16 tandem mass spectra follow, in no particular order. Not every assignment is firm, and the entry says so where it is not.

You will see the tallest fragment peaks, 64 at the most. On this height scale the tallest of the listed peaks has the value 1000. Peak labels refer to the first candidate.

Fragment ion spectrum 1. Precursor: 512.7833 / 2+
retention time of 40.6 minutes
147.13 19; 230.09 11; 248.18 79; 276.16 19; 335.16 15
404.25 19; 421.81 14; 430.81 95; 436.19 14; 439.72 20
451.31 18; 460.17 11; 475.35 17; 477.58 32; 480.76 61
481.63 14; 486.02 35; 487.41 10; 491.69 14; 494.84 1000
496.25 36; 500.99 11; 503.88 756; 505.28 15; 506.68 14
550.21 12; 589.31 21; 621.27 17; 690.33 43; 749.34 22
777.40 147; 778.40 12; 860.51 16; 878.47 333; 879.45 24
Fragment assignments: 248.18 y_2 +TQ; 335.16 y_3 +S; 589.31 b_3 +[TMTpro]-VAN; 690.33 b_4 +T; 777.40 b_5 +S; 878.47 b_6 +T; 749.34 a_5; 503.88 precursor-H2O²⁺; 778.40 b_5 iso1; 879.45 b_6 iso1
Proposed peptides:
#1 [TMTpro]-VANTSTQ | almost certain
Modified residues: a TMTpro tag on the N-terminus | Calculated mass: 1023.5521 Da | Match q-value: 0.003 | Precursor neutral mass: 1023.552 Da

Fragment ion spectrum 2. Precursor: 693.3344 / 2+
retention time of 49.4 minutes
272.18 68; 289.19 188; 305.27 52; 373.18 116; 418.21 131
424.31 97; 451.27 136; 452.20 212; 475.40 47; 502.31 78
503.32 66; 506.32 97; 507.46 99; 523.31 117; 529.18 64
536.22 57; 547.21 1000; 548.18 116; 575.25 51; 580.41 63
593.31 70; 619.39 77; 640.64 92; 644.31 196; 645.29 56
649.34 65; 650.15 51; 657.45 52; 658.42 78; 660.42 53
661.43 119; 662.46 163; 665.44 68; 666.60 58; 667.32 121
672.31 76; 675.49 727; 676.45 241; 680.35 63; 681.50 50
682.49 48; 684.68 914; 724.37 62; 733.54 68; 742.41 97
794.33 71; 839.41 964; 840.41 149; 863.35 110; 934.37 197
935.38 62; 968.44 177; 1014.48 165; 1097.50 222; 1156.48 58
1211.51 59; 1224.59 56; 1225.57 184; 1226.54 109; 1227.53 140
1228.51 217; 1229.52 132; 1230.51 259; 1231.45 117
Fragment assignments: 289.19 y_2 +NR; 418.21 y_3 +E; 547.21 y_4 +E; 863.35 y_8; 934.37 y_9 +A; 452.20 b_1 +[TMTpro]-F; 523.31 b_2 +A; 580.41 b_3 +G; 667.32 b_4 +S; 724.37 b_5 +G; 839.41 b_6 +N[Deamidated]; 968.44 b_7 +E; 1097.50 b_8 +E; 1211.51 b_9 +N; 272.18 y_2-NH3; 529.18 y_4-H2O; 644.31 y_5-H2O; 506.32 b_2-NH3; 649.34 b_4-H2O; 424.31 a_1; 684.68 precursor-H2O²⁺; 548.18 y_4 iso1; 840.41 b_6 iso1; 935.38 y_9 iso1
Proposed peptides:
#1 [TMTpro]-FAGSGN[Deamidated]EENR | almost certain
Modified residues: a TMTpro tag on the N-terminus and deamidation on N6 | Calculated mass: 1384.6544 Da | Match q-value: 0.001 | Protein: NHL repeat-containing protein 2 (NHLRC2, Q8NBF2) | Precursor neutral mass: 1384.654 Da

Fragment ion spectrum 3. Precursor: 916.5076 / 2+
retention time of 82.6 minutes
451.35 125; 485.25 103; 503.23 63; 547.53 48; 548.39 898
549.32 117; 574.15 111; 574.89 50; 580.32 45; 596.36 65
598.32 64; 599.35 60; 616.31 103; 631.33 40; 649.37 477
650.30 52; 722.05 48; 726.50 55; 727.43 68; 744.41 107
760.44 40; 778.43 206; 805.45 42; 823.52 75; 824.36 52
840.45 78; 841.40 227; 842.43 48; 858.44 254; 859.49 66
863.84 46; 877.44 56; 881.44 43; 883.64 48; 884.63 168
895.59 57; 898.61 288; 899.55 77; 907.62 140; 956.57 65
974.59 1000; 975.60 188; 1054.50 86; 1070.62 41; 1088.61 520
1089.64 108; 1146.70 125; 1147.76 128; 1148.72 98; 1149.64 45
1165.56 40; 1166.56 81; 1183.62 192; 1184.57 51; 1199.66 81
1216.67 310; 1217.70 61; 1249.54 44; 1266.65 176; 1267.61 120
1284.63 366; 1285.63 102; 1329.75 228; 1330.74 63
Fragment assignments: 451.35 y_1 +K[TMTpro]; 548.39 y_2 +P; 649.37 y_3 +T; 778.43 y_4 +E; 877.44 y_5 +V; 974.59 y_6 +P; 1088.61 y_7 +N; 1216.67 y_8 +Q; 1329.75 y_9 +I; 722.05 y_10²⁺ +I; 503.23 b_5; 616.31 b_6 +I; 744.41 b_7 +Q; 858.44 b_8 +N; 1054.50 b_10 +PV; 1183.62 b_11 +E; 1284.63 b_12 +T; 631.33 y_3-H2O; 760.44 y_4-H2O; 956.57 y_6-H2O; 1070.62 y_7-H2O; 1199.66 y_8-NH3; 485.25 b_5-H2O; 598.32 b_6-H2O; 726.50 b_7-H2O; 727.43 b_7-NH3; 840.45 b_8-H2O; 841.40 b_8-NH3; 1165.56 b_11-H2O; 1166.56 b_11-NH3; 1266.65 b_12-H2O; 907.62 precursor-H2O²⁺; 549.32 y_2 iso1; 650.30 y_3 iso1; 842.43 b_8-NH3 iso1; 975.60 y_6 iso1; 1089.64 y_7 iso1; 1184.57 b_11 iso1; 1217.70 y_8 iso1; 1285.63 b_12 iso1; 1330.74 y_9 iso1
Proposed peptides:
#1 NSSTIIQNPVETPK[TMTpro] | almost certain
Modified residues: a TMTpro tag on K14 | Calculated mass: 1831.0012 Da | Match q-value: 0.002 | Protein: Coilin (COIL, P38432) | Precursor neutral mass: 1831.001 Da

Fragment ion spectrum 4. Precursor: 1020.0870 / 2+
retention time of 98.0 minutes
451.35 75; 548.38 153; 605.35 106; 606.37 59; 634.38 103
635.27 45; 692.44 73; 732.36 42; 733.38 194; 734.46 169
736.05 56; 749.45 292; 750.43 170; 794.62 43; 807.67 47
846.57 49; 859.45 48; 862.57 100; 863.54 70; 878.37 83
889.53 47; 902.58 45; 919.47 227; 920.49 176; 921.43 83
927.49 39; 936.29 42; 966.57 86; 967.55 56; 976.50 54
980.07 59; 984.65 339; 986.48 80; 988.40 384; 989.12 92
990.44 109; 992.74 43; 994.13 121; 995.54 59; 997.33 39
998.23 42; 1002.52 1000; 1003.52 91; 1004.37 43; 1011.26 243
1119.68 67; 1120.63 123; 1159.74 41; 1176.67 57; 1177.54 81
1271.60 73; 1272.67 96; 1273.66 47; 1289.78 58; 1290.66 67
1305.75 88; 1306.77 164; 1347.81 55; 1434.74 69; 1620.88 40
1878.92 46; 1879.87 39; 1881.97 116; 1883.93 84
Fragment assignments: 451.35 y_1 +K[TMTpro]; 548.38 y_2 +P; 605.35 y_3 +G; 692.44 y_4 +S; 749.45 y_5 +G; 862.57 y_6 +I; 1119.68 y_9 +VGT; 1305.75 y_10 +W; 634.38 b_3 +[TMTpro]-NSQ; 733.38 b_4 +V; 919.47 b_5 +W; 1176.67 b_8 +VGT; 1289.78 b_9 +I; 732.36 y_5-NH3; 902.58 b_5-NH3; 1159.74 b_8-NH3; 1271.60 b_9-H2O; 1272.67 b_9-NH3; 990.44 a_6; 635.27 b_3 iso1; 750.43 y_5 iso1; 863.54 y_6 iso1; 1273.66 b_9-NH3 iso1
Proposed peptides:
#1 [TMTpro]-NSQVWVGTIGSGPK[TMTpro] as its M+1 isotope | highly likely
Modified residues: a TMTpro tag on the N-terminus and a TMTpro tag on K14 | Calculated mass: 2037.1504 Da | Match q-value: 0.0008 | Protein: Fanconi anemia group J protein (BRIP1, Q9BX63) | Precursor neutral mass: 2038.159 Da (M+1 peak)

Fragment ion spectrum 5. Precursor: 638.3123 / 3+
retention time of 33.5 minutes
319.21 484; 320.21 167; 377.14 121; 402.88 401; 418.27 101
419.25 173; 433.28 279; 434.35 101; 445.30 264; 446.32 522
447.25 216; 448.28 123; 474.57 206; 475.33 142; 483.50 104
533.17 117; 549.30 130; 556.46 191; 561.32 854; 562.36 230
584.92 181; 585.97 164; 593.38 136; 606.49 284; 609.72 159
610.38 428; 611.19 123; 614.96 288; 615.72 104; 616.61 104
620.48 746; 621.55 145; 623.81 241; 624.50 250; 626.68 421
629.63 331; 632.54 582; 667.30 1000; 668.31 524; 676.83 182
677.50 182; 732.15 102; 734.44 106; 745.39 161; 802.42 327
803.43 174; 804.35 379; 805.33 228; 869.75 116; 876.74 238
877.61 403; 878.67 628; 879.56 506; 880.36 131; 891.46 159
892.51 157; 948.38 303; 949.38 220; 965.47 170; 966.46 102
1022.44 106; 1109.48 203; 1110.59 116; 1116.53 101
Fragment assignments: 447.25 y_4; 610.38 y_5 +Y; 667.30 y_6 +G; 804.35 y_7 +H; 402.88 y_7²⁺; 891.46 y_8 +S; 446.32 y_8²⁺; 948.38 y_9 +G; 556.46 y_10²⁺ +Y; 584.92 y_11²⁺ +G; 676.83 y_13²⁺ +PS; 433.28 b_1 +[TMTpro]-Q; 561.32 b_2 +Q; 745.39 b_4 +PS; 802.42 b_5 +G; 965.47 b_6 +Y; 1022.44 b_7 +G; 1109.48 b_8 +S; 623.81 b_9²⁺ +H; 614.96 b_9-H2O²⁺; 632.54 precursor-H2O³⁺; 434.35 b_1 iso1; 562.36 b_2 iso1; 611.19 y_5 iso1; 668.31 y_6 iso1; 803.43 b_5 iso1; 805.33 y_7 iso1; 949.38 y_9 iso1; 966.46 b_6 iso1; 1110.59 b_8 iso1
Proposed peptides:
#1 [TMTpro]-QQPSGYGSHGYNTGR | almost certain
Modified residues: a TMTpro tag on the N-terminus | Calculated mass: 1911.9148 Da | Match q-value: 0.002 | Protein: Isoform 2 of Ubiquitin-associated protein 2-like (UBAP2L, Q14157-1) | Precursor neutral mass: 1911.915 Da

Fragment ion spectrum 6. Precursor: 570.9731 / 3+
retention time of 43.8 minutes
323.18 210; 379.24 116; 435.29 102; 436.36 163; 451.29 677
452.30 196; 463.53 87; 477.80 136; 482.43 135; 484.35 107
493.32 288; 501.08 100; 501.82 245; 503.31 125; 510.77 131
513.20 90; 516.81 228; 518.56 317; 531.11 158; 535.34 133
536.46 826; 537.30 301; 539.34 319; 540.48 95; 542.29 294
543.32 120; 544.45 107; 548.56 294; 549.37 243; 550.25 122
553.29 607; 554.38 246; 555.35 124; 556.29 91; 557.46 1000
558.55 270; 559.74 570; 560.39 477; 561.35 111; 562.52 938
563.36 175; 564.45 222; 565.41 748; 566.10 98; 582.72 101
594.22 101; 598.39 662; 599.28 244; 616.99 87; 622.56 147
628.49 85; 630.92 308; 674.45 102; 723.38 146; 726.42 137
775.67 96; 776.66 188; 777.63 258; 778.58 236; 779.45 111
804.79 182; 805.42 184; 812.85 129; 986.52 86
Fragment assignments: nothing assigned
Proposed peptides: no confident match
Precursor neutral mass: 1709.897 Da

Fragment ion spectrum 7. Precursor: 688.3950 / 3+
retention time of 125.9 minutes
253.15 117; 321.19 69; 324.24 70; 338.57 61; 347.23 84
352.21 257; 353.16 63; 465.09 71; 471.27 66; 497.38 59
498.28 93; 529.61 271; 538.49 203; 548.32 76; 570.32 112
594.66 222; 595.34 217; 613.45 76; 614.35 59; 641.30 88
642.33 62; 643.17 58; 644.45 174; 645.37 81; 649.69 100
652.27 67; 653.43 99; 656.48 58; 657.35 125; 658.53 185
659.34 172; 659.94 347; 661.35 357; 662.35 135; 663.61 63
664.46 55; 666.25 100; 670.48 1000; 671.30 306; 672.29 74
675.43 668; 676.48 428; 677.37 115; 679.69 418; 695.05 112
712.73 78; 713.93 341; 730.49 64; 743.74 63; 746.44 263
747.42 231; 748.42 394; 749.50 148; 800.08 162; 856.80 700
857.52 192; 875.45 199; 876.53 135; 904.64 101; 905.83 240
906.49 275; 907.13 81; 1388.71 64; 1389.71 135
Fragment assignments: 253.15 y_2 +PH; 352.21 y_3 +V; 675.43 y_6 +PIL; 746.44 y_7 +A; 875.45 y_8 +E; 658.53 y_12²⁺; 548.32 b_3 +[TMTpro]-GSV; 661.35 b_4 +I; 748.42 b_5 +S; 538.49 b_8²⁺ +PTE; 594.66 b_9²⁺ +L; 1388.71 b_11 +EA; 695.05 b_11²⁺; 800.08 b_13²⁺ +PI; 856.80 b_14²⁺ +L; 906.49 b_15²⁺ +V; 657.35 y_6-H2O; 730.49 b_5-H2O; 353.16 y_3 iso1; 662.35 b_4 iso1; 749.50 b_5 iso1; 876.53 y_8 iso1
Proposed peptides:
#1 [TMTpro]-GSVISPTELEAPILVPH | almost certain
Modified residues: a TMTpro tag on the N-terminus | Calculated mass: 2062.1635 Da | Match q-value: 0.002 | Protein: Vacuolar protein sorting-associated protein 52 homolog (VPS52, Q8N1B4) | Precursor neutral mass: 2062.163 Da

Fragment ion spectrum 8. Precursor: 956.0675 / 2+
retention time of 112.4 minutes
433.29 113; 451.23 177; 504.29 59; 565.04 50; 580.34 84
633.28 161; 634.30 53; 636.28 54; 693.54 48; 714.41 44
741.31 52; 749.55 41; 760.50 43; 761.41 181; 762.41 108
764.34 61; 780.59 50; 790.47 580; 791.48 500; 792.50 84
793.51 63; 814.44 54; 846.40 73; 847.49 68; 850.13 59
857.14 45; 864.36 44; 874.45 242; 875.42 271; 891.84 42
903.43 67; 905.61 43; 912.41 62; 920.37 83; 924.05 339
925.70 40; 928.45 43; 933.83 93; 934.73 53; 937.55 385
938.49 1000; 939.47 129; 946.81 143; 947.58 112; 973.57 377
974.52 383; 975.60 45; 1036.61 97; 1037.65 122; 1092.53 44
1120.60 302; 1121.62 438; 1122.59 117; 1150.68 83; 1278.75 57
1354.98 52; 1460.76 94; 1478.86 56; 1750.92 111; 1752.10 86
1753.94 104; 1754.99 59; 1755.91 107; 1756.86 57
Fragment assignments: 451.23 y_1 +K[TMTpro]; 580.34 y_2 +E; 693.54 y_3 +L; 790.47 y_4 +P; 937.55 y_5 +F; 1036.61 y_6 +V; 433.29 b_1 +[TMTpro]-Q; 504.29 b_2 +A; 633.28 b_3 +E; 761.41 b_4 +Q; 874.45 b_5 +L; 973.57 b_6 +V; 1120.60 b_7 +F; 1460.76 y_10-NH3; 846.40 a_5; 1092.53 a_7; 946.81 precursor-H2O²⁺; 634.30 b_3 iso1; 762.41 b_4 iso1
Proposed peptides:
#1 [TMTpro]-QAEQLVFPLEK[TMTpro] as its M+1 isotope | almost certain
Modified residues: a TMTpro tag on the N-terminus and a TMTpro tag on K11 | Calculated mass: 1909.1170 Da | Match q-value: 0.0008 | Protein: U3 small nucleolar RNA-associated protein 14 homolog A (UTP14A, Q9BVJ6) | Precursor neutral mass: 1910.120 Da (M+1 peak)

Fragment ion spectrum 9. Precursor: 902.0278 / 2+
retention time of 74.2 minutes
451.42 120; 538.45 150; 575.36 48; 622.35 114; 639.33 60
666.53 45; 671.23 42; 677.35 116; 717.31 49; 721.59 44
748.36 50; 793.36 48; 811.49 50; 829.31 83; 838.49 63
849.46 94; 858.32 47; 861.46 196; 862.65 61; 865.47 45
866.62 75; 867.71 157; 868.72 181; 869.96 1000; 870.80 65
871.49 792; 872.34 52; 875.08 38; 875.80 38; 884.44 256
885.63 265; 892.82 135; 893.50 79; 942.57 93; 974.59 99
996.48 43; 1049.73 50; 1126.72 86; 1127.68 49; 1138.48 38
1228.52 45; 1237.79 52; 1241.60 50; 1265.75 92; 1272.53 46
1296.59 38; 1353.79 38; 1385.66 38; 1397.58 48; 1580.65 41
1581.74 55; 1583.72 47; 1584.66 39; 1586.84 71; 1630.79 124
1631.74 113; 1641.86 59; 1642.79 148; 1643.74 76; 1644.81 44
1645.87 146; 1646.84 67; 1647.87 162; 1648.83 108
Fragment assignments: 451.42 y_1 +K[TMTpro]; 538.45 y_2 +S; 666.53 y_3 +Q; 829.31 y_4 +Y; 942.57 y_5 +L; 1126.72 y_7 +AL; 677.35 b_3 +K[TMTpro]ED; 748.36 b_4 +A; 861.46 b_5 +L; 974.59 b_6 +L; 1265.75 b_8 +YQ; 811.49 y_4-H2O; 1353.79 y_9-NH3; 1237.79 a_8; 892.82 precursor-H2O²⁺; 862.65 b_5 iso1; 1127.68 y_7 iso1
Proposed peptides:
#1 K[TMTpro]EDALLYQSK[TMTpro] | highly likely
Modified residues: a TMTpro tag on K1 and a TMTpro tag on K10 | Calculated mass: 1802.0435 Da | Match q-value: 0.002 | Protein: Emerin (EMD, P50402) | Precursor neutral mass: 1802.041 Da

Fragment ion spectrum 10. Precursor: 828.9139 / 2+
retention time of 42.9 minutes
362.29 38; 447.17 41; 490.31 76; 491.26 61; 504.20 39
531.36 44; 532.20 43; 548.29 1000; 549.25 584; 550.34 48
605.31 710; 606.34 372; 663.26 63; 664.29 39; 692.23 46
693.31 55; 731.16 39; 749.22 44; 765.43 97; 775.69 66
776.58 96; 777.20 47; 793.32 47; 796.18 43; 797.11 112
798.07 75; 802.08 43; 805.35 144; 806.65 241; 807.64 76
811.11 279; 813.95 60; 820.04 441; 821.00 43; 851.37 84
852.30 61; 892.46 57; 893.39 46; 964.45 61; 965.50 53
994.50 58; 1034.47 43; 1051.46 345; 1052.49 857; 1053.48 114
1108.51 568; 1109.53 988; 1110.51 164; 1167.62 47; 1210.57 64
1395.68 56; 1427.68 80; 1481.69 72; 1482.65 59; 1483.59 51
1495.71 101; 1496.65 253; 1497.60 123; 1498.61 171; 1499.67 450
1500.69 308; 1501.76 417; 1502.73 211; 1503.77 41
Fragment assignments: 447.17 y_4; 548.29 y_5 +T; 663.26 y_6 +D; 851.37 y_8 +ST; 964.45 y_9 +L; 1051.46 y_10 +S; 362.29 b_1 +[TMTpro]-G; 490.31 b_2 +Q; 605.31 b_3 +D; 692.23 b_4 +S; 805.35 b_5 +L; 892.46 b_6 +S; 1108.51 b_8 +TD; 1481.69 b_12; 1034.47 y_10-NH3; 606.34 b_3 iso1; 1482.65 b_12 iso1
Proposed peptides:
#1 [TMTpro]-GQDSLSTDTGQSR as its M+1 isotope | highly likely
Modified residues: a TMTpro tag on the N-terminus | Calculated mass: 1654.8083 Da | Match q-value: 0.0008 | Protein: FHF complex subunit HOOK interacting protein 2A (FHIP2A, Q5W0V3) | Precursor neutral mass: 1655.813 Da (M+1 peak)

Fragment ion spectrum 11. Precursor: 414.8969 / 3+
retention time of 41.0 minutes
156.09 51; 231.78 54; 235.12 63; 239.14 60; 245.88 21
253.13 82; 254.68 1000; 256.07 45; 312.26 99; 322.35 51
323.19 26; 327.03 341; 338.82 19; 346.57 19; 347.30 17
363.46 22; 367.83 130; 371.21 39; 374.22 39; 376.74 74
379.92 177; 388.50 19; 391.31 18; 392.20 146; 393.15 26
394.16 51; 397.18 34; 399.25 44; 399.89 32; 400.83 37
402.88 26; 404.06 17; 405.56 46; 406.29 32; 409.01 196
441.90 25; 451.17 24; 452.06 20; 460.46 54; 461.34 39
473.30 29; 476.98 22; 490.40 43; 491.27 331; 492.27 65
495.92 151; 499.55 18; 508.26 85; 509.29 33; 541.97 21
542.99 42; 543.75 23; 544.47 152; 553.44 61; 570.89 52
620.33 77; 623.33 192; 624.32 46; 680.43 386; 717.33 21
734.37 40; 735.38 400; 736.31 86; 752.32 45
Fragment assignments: 156.09 y_1 +H; 253.13 y_2 +P; 508.26 y_4 +VR; 254.68 y_4²⁺; 623.33 y_5 +D; 312.26 y_5²⁺; 752.32 y_6 +E; 376.74 y_6²⁺; 392.20 b_1 +[TMTpro]-S; 491.27 b_2 +V; 620.33 b_3 +E; 735.38 b_4 +D; 495.92 b_6²⁺ +VR; 544.47 b_7²⁺ +P; 235.12 y_2-H2O; 367.83 y_6-H2O²⁺; 473.30 b_2-H2O; 717.33 b_4-H2O; 393.15 b_1 iso1; 492.27 b_2 iso1; 509.29 y_4 iso1; 624.32 y_5 iso1; 736.31 b_4 iso1
Proposed peptides:
#1 [TMTpro]-SVEDVRPH | almost certain
Modified residues: a TMTpro tag on the N-terminus | Calculated mass: 1241.6689 Da | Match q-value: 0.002 | Protein: Protein PRRC2C (PRRC2C, Q9Y520) | Precursor neutral mass: 1241.669 Da

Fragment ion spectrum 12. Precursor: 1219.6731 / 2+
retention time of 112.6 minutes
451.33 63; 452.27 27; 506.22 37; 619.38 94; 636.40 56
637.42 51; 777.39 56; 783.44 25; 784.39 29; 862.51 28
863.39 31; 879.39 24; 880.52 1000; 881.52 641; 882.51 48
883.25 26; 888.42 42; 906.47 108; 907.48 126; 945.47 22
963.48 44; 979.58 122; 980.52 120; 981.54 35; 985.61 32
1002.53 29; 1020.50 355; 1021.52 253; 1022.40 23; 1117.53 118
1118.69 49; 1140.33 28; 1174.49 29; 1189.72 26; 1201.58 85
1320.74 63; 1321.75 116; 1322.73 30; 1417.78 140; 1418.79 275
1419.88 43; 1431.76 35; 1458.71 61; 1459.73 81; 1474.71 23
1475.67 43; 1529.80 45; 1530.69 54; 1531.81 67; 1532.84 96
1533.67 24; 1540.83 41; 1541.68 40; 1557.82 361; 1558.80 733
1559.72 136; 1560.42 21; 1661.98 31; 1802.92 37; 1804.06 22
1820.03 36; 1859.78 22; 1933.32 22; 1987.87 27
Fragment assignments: 451.33 y_1 +K[TMTpro]; 636.40 y_3 +GQ; 783.44 y_4 +F; 880.52 y_5 +P; 979.58 y_6 +V; 1320.74 y_9 +PPF; 1417.78 y_10 +P; 1474.71 y_11 +G; 1531.81 y_12 +G; 506.22 b_2 +[TMTpro]-SN; 619.38 b_3 +I; 777.39 b_5 +GT; 906.47 b_6 +E; 963.48 b_7 +G; 1020.50 b_8 +G; 1117.53 b_9 +P; 1458.71 b_12 +PPF; 1557.82 b_13 +V; 862.51 y_5-H2O; 863.39 y_5-NH3; 888.42 b_6-H2O; 945.47 b_7-H2O; 1002.53 b_8-H2O; 1540.83 b_13-NH3; 1529.80 a_13; 881.52 y_5 iso1; 1021.52 b_8 iso1; 1118.69 b_9 iso1; 1541.68 b_13-NH3 iso1
Proposed peptides:
#1 [TMTpro]-SNIGTEGGPPPFVPFGQK[TMTpro] as its M+1 isotope | almost certain
Modified residues: a TMTpro tag on the N-terminus and a TMTpro tag on K18 | Calculated mass: 2436.3298 Da | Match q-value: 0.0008 | Protein: Tudor domain-containing protein 3 (TDRD3, Q9H7E2) | Precursor neutral mass: 2437.332 Da (M+1 peak)

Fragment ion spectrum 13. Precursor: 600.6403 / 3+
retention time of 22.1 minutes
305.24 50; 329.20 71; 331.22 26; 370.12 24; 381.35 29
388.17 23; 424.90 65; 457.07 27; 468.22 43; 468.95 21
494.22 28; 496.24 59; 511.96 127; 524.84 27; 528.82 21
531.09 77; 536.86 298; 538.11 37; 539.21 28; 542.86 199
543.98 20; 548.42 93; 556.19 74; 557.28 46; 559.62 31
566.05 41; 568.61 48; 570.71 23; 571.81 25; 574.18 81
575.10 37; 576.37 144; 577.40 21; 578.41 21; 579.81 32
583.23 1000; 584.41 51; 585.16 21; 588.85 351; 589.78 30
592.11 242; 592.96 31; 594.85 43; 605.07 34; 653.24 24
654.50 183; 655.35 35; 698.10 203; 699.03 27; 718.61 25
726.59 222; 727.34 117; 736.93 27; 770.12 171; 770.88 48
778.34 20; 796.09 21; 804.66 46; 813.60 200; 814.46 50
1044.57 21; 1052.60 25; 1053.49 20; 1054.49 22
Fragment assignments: 329.20 y_3 +GPR; 576.37 y_8²⁺; 654.50 y_10²⁺ +VG; 698.10 y_11²⁺ +S; 726.59 y_12²⁺ +G; 770.12 y_13²⁺ +S; 542.86 y_14³⁺ +S; 592.11 b_7; 778.34 b_9 +GE; 388.17 b_5-H2O; 574.18 b_7-H2O; 727.34 b_13-H2O²⁺; 813.60 y_14²⁺ or b_15²⁺; 575.10 b_7-H2O iso1; 592.96 b_7 iso1
Proposed peptides:
#1 SSSSGSVGESSSK[TMTpro]GPR | almost certain
Modified residues: a TMTpro tag on K13 | Calculated mass: 1798.8982 Da | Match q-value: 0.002 | Protein: Keratin, type I cytoskeletal 10 (KRT10, P13645) | Precursor neutral mass: 1798.899 Da

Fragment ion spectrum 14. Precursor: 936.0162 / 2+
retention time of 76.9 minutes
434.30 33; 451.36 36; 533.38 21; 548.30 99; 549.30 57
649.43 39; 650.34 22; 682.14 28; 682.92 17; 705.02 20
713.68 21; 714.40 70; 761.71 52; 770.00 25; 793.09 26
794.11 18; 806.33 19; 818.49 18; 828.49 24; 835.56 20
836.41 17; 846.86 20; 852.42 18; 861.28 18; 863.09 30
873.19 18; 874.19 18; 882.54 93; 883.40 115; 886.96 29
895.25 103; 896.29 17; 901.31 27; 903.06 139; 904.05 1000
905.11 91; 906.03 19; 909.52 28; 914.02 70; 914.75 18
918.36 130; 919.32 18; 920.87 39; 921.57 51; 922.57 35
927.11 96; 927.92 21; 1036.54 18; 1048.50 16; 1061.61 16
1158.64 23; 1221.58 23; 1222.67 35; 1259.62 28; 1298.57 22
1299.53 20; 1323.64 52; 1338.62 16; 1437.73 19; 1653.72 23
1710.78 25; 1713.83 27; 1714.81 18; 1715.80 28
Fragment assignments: 451.36 y_1 +K[TMTpro]; 548.30 y_2 +P; 649.43 y_3 +T; 835.56 y_5 +GE; 533.38 b_2 +[TMTpro]-EV; 921.57 b_5 +M[Oxidation]LQ; 1036.54 b_6 +N[Deamidated]; 1222.67 b_8 +GE; 1323.64 b_9 +T; 927.11 precursor-H2O²⁺; 922.57 b_5 iso1
Proposed peptides:
#1 [TMTpro]-EVM[Oxidation]LQN[Deamidated]GETPK[TMTpro] | highly likely
Modified residues: a TMTpro tag on the N-terminus, oxidation on M3, deamidation on N6 and a TMTpro tag on K11 | Calculated mass: 1870.0003 Da | Protein: Chromodomain-helicase-DNA-binding protein 4 (CHD4, Q14839) | Precursor neutral mass: 1870.018 Da

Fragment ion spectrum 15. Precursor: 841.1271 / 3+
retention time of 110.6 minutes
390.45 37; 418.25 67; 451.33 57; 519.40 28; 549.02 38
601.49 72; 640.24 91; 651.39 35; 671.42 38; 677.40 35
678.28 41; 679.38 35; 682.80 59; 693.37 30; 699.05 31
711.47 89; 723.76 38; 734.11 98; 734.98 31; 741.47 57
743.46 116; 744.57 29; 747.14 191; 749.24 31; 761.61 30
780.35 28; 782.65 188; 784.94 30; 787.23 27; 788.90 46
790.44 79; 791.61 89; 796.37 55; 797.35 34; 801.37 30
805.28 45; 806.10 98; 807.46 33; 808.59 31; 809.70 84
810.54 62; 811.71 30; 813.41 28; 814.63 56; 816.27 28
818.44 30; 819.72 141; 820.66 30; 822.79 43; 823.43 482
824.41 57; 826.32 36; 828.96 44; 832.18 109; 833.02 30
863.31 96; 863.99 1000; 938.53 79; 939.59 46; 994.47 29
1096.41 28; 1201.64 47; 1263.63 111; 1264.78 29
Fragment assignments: 743.46 y_6; 791.61 y_13²⁺; 819.72 y_14²⁺ +G; 938.53 b_6; 1263.63 b_9 +PEV; 782.65 y_13-H2O²⁺; 863.31 b_5-H2O; 734.11 y_12-H2O²⁺ or b_4; 744.57 y_6 iso1; 1264.78 b_9 iso1
Proposed peptides:
#1 [TMTpro]-NNSNFGPEVTRQQTIQLLR as its M+2 isotope | about even
Precursor neutral mass: 2520.359 Da (M+2 peak)

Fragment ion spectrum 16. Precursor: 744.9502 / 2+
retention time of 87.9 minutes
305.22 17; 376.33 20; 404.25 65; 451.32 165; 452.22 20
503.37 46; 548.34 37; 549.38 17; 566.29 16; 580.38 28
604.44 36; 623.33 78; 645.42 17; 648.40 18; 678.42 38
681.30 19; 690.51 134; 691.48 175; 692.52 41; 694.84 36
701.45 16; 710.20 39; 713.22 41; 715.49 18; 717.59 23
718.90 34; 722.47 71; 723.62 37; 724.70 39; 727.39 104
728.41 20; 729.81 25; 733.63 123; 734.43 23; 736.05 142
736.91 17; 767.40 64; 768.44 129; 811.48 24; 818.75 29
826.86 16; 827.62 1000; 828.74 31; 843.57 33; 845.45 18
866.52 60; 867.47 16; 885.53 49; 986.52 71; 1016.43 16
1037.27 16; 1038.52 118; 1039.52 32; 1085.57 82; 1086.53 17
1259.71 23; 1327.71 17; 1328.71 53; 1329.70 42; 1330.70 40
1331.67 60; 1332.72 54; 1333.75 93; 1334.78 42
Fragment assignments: 451.32 y_1 +K[TMTpro]; 566.29 y_2 +D; 623.33 y_3 +G; 722.47 y_4 +V; 885.53 y_5 +Y; 986.52 y_6 +T; 1085.57 y_7 +V; 404.25 b_1 +[TMTpro]-V; 503.37 b_2 +V; 604.44 b_3 +T; 767.40 b_4 +Y; 866.52 b_5 +V; 1038.52 b_7 +GD; 548.34 y_2-H2O; 376.33 a_1; 736.05 precursor-H2O²⁺; 452.22 y_1 iso1; 723.62 y_4 iso1; 1039.52 b_7 iso1; 1086.53 y_7 iso1
Proposed peptides:
#1 [TMTpro]-VVTYVGDK[TMTpro] | almost certain
Modified residues: a TMTpro tag on the N-terminus and a TMTpro tag on K8 | Calculated mass: 1487.8845 Da | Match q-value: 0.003 | Protein: Chromodomain-helicase-DNA-binding protein 4 (CHD4, Q14839) | Precursor neutral mass: 1487.886 Da

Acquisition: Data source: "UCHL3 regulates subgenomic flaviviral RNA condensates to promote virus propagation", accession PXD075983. Organism(s): Homo sapiens. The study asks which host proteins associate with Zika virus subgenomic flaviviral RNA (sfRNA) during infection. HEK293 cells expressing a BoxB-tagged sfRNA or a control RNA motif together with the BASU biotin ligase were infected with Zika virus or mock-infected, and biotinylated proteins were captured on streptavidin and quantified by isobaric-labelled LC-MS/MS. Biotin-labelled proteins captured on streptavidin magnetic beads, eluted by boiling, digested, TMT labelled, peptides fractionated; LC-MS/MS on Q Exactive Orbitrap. Recorded for this sample: strain: HEK293; material: streptavidin pulldown of cell lysate; extract: biotinylated proteins (BASU proximity labelling, streptavidin enrichment); mixed conditions: ZIKV sfRNA-BoxB or control RNA motif, Zika virus or mock infection. Proteins were proteolysed with trypsin. Note that the data were acquired on Q Exactive HF with CID fragmentation. Low-resolution MS/MS; allow 0.5 m/z on fragment masses.